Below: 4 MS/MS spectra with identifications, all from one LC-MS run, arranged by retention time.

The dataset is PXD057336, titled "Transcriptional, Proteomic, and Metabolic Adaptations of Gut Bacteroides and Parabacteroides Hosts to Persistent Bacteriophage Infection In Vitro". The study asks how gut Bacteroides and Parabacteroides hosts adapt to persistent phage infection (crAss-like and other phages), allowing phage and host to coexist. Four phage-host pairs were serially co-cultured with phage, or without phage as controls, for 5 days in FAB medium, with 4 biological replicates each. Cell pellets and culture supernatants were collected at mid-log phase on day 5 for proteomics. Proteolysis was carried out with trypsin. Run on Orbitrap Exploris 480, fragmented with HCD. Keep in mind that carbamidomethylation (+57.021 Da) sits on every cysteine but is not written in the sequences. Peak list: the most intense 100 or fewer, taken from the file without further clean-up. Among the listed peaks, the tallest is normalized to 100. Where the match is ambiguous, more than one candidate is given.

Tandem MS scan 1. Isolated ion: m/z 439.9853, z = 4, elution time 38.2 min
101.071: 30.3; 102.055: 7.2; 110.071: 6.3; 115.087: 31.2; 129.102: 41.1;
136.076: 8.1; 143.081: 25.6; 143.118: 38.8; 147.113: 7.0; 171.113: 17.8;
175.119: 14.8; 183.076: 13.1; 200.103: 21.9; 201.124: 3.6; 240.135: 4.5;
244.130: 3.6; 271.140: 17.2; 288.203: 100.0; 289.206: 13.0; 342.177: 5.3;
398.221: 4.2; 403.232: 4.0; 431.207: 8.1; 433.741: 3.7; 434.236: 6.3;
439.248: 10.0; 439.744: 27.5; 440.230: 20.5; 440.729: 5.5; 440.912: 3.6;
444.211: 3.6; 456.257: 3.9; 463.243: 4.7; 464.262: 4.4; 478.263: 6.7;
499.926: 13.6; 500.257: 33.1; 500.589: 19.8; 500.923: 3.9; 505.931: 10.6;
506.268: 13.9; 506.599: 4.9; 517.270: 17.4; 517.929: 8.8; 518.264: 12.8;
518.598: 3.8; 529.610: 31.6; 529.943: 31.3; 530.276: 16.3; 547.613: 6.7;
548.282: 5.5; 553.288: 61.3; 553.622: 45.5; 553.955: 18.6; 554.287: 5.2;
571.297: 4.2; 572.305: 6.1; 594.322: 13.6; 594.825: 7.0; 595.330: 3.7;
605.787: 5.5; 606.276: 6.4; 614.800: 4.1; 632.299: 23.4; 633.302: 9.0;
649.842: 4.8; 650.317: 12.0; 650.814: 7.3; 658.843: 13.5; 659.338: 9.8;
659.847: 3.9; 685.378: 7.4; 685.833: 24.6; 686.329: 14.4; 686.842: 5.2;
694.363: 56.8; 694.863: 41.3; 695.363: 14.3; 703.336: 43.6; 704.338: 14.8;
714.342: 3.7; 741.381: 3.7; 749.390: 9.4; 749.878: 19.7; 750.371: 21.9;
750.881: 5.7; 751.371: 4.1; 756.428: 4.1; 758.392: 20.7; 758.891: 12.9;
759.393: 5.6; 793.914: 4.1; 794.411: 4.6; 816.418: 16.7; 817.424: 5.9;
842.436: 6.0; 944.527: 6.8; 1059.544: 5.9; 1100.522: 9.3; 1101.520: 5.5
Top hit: VAAQAEKDKLADNDIR 99%
Modifications: none; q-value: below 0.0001; Order not fixed by the main ion series: D8-K9
Fragment matches:
ion	m/z
imm Q	101.071
imm E	102.055
internal AA-CO	115.087
internal AA	143.081
a2	143.118
b2	171.113
y1	175.119
internal AQ	200.103
internal KD	244.130
internal AAQ	271.140
y2	288.203
y2 isotope	289.206
internal AAQA	342.177
y3	403.232
internal AEKD	444.211
y12³⁺	463.243
y13³⁺	505.931
y13³⁺ isotope	506.268
y13³⁺ 2nd isotope	506.599
y4	517.270
y14³⁺	529.610
y14³⁺ isotope	529.943
y14³⁺ 2nd isotope	530.276
y15³⁺	553.288
y15³⁺ isotope	553.622
y15³⁺ 2nd isotope	553.955
y15³⁺ 3rd isotope	554.287
y10²⁺	594.322
y10²⁺ isotope	594.825
y10²⁺ 2nd isotope	595.330
y5	632.299
y5 isotope	633.302
y11-H2O²⁺	649.842
y11²⁺	658.843
y12²⁺	694.363
y12²⁺ isotope	694.863
y12²⁺ 2nd isotope	695.363
y6	703.336
y6 isotope	704.338
y13-H2O²⁺	749.390
y13-NH3²⁺	749.878
y13²⁺	758.392
y13²⁺ isotope	758.891
y13²⁺ 2nd isotope	759.393
y14²⁺	793.914
y14²⁺ isotope	794.411
y7	816.418
y7 isotope	817.424
y9	1059.544

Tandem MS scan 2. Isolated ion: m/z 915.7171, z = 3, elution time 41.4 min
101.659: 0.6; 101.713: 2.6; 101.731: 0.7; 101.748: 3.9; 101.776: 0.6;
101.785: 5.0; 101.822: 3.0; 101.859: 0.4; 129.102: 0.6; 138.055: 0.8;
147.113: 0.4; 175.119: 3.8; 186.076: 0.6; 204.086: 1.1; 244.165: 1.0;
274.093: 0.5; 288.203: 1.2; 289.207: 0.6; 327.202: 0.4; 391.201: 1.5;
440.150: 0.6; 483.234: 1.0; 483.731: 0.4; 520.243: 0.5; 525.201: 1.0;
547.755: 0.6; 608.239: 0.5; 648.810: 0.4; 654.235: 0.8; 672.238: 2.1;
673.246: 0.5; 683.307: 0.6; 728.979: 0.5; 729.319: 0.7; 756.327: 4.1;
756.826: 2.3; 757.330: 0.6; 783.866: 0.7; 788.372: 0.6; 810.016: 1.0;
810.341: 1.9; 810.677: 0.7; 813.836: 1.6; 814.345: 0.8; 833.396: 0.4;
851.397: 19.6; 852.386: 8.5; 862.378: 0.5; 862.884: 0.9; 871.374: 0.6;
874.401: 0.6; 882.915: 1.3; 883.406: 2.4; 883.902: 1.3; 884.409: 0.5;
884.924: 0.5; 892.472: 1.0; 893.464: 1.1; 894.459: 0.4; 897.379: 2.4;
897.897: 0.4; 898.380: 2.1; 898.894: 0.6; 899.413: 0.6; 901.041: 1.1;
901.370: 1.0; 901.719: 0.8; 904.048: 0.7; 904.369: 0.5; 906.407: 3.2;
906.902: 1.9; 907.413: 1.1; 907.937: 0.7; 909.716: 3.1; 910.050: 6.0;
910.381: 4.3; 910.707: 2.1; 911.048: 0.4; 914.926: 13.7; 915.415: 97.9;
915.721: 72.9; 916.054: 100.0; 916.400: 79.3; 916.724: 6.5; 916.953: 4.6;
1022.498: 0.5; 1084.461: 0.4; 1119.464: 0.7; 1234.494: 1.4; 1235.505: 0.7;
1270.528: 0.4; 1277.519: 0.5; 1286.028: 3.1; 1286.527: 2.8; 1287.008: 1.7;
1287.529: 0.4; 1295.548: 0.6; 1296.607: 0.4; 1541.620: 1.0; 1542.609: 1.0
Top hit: STENETWRDDSSNEENSGNRFDR 90%
Modifications: none; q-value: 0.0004; Order not fixed by the main ion series: S1-D9, S11-E14, S17-D22
Fragment matches:
ion	m/z
y1	175.119
y8²⁺	483.234
y8²⁺ isotope	483.731
y9²⁺	547.755
y13²⁺	756.327
y13²⁺ isotope	756.826
y13²⁺ 2nd isotope	757.330
y14²⁺	813.836
y14²⁺ isotope	814.345
y7-H2O	833.396
y7	851.397
precursor-H2O³⁺	909.716
precursor-NH3³⁺	910.050
precursor-NH3³⁺ isotope	910.381
precursor³⁺	915.721
precursor³⁺ isotope	916.054
y18-NH3²⁺	1084.461
b9	1119.464
b10	1234.494
b10 isotope	1235.505
y21-NH3²⁺	1270.528
b22-NH3²⁺	1277.519
b22²⁺	1286.028
b22²⁺ isotope	1286.527

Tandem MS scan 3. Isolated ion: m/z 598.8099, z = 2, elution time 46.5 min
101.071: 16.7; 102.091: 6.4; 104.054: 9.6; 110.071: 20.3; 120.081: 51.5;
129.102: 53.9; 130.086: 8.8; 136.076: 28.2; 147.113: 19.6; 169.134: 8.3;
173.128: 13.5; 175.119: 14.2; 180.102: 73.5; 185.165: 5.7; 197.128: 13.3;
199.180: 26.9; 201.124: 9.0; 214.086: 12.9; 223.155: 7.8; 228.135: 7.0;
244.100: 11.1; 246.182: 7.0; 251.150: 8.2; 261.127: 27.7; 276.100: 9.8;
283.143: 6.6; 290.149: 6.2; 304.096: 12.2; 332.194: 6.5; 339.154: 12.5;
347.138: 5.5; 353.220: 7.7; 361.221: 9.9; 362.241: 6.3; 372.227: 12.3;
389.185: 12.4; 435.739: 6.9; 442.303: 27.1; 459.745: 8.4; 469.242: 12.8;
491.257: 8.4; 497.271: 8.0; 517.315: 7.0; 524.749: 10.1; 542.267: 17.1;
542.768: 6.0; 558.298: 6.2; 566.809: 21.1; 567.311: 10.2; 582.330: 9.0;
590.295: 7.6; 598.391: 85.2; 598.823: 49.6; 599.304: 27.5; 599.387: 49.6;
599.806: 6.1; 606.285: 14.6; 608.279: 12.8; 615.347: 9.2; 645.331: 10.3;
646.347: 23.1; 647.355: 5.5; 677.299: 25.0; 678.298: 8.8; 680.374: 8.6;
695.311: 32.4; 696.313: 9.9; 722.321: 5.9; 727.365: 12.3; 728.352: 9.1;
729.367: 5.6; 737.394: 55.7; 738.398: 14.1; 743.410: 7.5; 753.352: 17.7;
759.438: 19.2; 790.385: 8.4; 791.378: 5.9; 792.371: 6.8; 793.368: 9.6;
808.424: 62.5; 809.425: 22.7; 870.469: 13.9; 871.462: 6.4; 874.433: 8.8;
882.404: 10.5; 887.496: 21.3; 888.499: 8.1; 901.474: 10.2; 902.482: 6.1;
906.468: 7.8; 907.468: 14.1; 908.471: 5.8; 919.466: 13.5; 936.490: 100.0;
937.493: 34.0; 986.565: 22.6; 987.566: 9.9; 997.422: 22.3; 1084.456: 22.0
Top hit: IM[Oxidation]QAGGYVSVR 99%
Modifications: oxidation on M2; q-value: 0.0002; Order not fixed by the main ion series: G6-V8, S9-V10
Fragment matches:
ion	m/z
imm Q	101.071
imm M	104.054
imm Y	136.076
y1	175.119
b2-CH4SO	197.128
b2	261.127
internal M[Oxidation]QA	347.138
y3	361.221
b3	389.185
y9-H2O²⁺	459.745
y10²⁺	542.267
y10²⁺ isotope	542.768
precursor-CH4SO²⁺	566.809
precursor-CH4SO²⁺ isotope	567.311
precursor-NH3²⁺	590.295
y6	680.374
y7	737.394
y7 isotope	738.398
y8	808.424
y8 isotope	809.425
y9-NH3	919.466
y9	936.490
y9 isotope	937.493
Probable co-eluting peptide: AAFYQATAPQK/2 at m/z 598.31, with y1 147.113, b3 290.149, y3 372.227, y6 615.347, b7 753.352, y8 906.468

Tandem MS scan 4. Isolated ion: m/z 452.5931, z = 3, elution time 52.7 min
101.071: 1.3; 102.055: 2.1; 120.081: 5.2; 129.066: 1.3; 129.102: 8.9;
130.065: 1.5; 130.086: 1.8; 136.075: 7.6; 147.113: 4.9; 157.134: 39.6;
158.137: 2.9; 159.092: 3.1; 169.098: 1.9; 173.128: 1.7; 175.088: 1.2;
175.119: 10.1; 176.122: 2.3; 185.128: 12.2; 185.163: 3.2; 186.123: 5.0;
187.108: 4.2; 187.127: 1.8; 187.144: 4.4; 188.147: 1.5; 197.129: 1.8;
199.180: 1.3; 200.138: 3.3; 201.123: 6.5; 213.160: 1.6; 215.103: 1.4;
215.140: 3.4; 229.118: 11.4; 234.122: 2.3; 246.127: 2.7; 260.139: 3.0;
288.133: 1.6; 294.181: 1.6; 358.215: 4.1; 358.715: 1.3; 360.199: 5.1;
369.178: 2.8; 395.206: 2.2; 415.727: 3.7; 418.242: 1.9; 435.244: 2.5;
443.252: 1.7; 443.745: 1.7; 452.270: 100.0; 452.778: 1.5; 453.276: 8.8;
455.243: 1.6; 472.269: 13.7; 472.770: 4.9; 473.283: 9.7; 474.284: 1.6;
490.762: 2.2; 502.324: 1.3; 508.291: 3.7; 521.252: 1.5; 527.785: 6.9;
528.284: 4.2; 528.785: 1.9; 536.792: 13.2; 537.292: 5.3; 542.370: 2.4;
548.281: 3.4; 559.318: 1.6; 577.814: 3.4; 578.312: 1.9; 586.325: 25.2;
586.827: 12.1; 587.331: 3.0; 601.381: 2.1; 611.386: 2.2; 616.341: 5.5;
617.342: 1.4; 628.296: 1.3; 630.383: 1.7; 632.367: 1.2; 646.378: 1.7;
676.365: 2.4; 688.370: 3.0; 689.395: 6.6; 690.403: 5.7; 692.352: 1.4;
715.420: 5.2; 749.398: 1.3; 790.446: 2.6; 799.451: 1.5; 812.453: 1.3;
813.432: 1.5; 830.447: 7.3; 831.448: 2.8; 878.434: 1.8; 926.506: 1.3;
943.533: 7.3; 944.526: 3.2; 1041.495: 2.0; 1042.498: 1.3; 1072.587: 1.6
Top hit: AIVELDNKLANR 99%
Modifications: none; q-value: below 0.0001; Order not fixed by the main ion series: A1-I2, A10-N11
Fragment matches:
ion	m/z
imm E	102.055
a2	157.134
a2 isotope	158.137
y1	175.119
y1 isotope	176.122
b2	185.128
internal IV-CO	185.163
internal VE-CO	201.123
internal IV	213.160
internal VE	229.118
y6²⁺	358.215
y6²⁺ isotope	358.715
y3	360.199
y7²⁺	415.727
y8²⁺	472.269
y8²⁺ isotope	472.770
y4	473.283
y4 isotope	474.284
y9-H2O²⁺	527.785
y9-H2O²⁺ isotope	528.284
y9-H2O²⁺ 2nd isotope	528.785
y9²⁺	536.792
y9²⁺ isotope	537.292
y10-NH3²⁺	577.814
y10-NH3²⁺ isotope	578.312
y10²⁺	586.325
y10²⁺ isotope	586.827
y10²⁺ 2nd isotope	587.331
y5	601.381
y6	715.420
y7	830.447
y7 isotope	831.448
y8-NH3	926.506
y8	943.533